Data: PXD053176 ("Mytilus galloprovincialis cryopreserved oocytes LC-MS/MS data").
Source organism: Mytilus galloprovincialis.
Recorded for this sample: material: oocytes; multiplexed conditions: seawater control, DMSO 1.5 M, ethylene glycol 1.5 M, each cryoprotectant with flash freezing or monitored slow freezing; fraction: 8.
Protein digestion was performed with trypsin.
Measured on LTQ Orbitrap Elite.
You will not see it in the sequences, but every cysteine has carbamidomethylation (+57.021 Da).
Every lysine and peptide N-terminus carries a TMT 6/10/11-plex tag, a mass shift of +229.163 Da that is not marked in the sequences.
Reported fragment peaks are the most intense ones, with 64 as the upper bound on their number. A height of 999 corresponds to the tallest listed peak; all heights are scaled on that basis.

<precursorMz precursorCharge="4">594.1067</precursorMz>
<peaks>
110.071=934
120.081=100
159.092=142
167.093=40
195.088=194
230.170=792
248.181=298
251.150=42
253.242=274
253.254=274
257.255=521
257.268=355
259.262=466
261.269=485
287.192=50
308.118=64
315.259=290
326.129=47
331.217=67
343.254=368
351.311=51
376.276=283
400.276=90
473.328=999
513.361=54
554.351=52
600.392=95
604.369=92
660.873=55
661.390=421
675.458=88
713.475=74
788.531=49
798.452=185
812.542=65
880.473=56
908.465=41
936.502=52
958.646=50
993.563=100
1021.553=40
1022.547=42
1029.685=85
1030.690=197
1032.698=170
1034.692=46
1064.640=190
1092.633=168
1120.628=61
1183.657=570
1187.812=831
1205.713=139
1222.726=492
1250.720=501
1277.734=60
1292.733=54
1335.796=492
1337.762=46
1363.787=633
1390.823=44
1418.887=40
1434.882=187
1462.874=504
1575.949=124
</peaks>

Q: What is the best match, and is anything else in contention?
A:
  IPGGIRPGSWIVIHGMPK (high, 99%)

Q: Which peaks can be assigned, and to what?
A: y2 at 473.328 | immonium H at 110.071 | intact tag at 230.170 | b12 at 1462.874 | b10 at 1250.720 | a10 at 1222.726 | y4 at 661.390 | b1 at 343.254 | a1 at 315.259 | y1 at 376.276 | internal HG at 195.088 | b9 at 1064.640 | a12 at 1434.882 | y5 at 798.452 | immonium W at 159.092 | b13 at 1575.949 | y3 at 604.369 | y9-NH3 at 1292.733 | b4 at 554.351 | internal HGM at 326.129 | internal IH at 251.150 | internal HG-CO at 167.093